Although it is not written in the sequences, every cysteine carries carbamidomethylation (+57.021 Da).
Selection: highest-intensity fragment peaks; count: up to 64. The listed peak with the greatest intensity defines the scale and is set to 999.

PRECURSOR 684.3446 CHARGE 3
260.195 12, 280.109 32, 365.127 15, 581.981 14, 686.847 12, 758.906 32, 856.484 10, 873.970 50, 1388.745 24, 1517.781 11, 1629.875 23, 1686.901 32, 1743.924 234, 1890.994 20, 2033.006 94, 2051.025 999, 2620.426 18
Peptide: CFGGLQK[hydroxyisobutyryl]VFEHSSVELK - tentative, 40%
Measured neutral mass: 2050.012 Da
Identified fragments:
- y2+, 260.195
- a2+, 280.109
- b3+, 365.127
- y15+++, 581.981
- y12++, 758.906
- y11+, 1388.745
- y13+, 1629.875
- y14+, 1686.901
- y15+, 1743.924
- y16+, 1890.994
- p+, 2051.025

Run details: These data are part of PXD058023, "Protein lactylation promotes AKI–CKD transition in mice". organism=Mus musculus. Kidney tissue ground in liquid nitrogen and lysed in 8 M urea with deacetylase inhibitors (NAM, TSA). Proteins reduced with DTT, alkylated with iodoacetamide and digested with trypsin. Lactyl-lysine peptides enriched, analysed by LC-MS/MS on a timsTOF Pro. The sample: material: kidney. The proteins had been digested by trypsin. Tandem mass spectra were obtained on timsTOF Pro. Processing: isotope clusters collapsed and converted to charge 1; other peaks left as measured.